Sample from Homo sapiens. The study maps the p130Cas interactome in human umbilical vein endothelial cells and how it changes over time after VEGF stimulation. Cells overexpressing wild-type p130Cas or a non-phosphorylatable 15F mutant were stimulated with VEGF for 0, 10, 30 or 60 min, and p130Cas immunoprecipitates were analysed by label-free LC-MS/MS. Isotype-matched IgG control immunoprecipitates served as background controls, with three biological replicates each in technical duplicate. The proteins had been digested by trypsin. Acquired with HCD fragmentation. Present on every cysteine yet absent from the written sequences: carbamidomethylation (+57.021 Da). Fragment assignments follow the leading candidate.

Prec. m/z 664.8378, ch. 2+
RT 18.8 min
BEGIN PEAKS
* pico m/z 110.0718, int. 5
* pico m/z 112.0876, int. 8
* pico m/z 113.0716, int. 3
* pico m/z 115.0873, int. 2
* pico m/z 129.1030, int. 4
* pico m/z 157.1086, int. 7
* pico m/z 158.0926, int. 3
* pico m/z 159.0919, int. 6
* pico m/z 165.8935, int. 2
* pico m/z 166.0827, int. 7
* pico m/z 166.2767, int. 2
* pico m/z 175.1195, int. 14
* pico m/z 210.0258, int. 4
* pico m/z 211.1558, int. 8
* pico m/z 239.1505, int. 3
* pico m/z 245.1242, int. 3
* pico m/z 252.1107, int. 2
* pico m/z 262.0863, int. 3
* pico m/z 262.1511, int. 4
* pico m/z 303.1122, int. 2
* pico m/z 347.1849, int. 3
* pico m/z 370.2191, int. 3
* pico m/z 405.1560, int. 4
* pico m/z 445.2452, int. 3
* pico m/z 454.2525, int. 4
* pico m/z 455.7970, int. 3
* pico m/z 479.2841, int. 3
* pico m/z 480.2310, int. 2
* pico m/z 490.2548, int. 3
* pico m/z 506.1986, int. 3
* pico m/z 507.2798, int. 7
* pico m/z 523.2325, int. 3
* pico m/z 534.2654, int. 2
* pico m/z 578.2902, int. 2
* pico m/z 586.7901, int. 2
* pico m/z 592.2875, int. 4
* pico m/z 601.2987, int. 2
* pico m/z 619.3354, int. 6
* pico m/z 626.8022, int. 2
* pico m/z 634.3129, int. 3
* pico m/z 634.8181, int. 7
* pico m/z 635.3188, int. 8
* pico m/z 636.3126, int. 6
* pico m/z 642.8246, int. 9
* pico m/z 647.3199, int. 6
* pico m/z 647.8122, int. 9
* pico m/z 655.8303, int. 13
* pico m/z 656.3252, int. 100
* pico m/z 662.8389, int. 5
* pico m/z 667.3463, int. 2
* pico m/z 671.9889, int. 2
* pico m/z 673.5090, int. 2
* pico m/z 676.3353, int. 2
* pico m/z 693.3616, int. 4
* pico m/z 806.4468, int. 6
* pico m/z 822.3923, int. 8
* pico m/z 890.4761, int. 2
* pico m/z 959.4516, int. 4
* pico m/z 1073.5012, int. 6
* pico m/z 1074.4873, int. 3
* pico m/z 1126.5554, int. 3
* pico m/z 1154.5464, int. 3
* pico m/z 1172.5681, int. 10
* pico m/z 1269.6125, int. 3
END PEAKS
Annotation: y1 +R at 175.1195 | y2 +S at 262.1511 | y4 +TC at 523.2325 | y5 +L at 636.3126 | y6 +W at 822.3923 | y7 +H at 959.4516 | y7(2+) at 480.2310 | y8 +N at 1073.5012 | y9 +V at 1172.5681 | y9(2+) at 586.7901 | b3 +RVN at 370.2191 | b4 +H at 507.2798 | b5 +W at 693.3616 | b5(2+) at 347.1849 | b6 +L at 806.4468 | b7(2+) +T at 454.2525 | b8(2+) +C at 534.2654 | b9 +S at 1154.5464 | y1-H2O at 157.1086 | y1-NH3 at 158.0926 | y2-NH3 at 245.1242 | y3-NH3 at 405.1560 | y4-NH3 at 506.1986 | b2-NH3 at 239.1505 | b4-NH3 at 490.2548 | b5-NH3 at 676.3353 | b7-NH3 at 890.4761 | b7-H2O(2+) at 445.2452 | a4 at 479.2841 | a9 at 1126.5554 | prec-H2O(2+) at 655.8303 | prec-NH3(2+) at 656.3252 | internal-NH at 252.1107 | internal-TC at 262.0863 | imm. H at 110.0718 | imm. R-NH3 at 112.0876 | imm. W at 159.0919
Match: RVNHWLTCSR
Chance of being right: 0.99
Chemical formula: C56H89N21O15S | Calculated monoisotopic mass: 1327.6568 Da | Protein's organism: Homo sapiens